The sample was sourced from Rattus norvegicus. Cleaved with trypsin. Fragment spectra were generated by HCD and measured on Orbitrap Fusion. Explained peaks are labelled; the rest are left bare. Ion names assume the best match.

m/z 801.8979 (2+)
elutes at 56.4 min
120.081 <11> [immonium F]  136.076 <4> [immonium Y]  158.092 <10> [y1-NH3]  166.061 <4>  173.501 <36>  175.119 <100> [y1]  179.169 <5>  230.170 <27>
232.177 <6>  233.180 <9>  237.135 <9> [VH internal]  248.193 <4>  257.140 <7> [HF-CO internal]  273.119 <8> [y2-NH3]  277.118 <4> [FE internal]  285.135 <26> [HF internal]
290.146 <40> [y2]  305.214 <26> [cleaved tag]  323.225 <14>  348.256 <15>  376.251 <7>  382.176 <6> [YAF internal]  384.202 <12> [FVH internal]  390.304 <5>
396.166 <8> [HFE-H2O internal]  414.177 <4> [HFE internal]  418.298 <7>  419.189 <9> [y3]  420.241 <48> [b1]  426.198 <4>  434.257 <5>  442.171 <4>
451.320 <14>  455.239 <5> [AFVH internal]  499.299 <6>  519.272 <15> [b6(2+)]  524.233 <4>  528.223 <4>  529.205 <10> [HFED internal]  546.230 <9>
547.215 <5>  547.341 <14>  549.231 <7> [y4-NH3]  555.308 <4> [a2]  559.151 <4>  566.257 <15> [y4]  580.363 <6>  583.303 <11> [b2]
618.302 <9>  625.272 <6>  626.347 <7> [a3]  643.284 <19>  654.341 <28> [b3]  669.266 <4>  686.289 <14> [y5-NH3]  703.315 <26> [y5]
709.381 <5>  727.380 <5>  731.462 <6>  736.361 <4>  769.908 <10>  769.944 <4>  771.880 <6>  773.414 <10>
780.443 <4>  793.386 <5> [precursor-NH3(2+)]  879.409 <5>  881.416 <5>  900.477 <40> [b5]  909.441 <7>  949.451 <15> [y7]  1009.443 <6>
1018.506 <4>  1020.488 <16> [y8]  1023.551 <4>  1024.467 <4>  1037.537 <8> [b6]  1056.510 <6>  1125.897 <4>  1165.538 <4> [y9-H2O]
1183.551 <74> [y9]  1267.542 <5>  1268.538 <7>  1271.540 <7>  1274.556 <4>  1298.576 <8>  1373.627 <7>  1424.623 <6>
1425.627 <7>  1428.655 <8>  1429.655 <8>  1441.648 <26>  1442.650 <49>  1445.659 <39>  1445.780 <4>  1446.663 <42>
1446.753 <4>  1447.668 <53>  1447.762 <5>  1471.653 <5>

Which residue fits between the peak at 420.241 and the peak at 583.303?
Gap: 163.062 | Match: tyrosine (Y) | Residue mass: 163.063

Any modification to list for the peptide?
Yes, the peptide is modified: a TMTpro tag on the N-terminus.

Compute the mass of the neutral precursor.
Result 1601.781 Da; calc: (m/z − 1.00728) × 2.

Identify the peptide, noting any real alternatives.
(tmtpro)-DYAFVHFEDR
Reliability: 0.99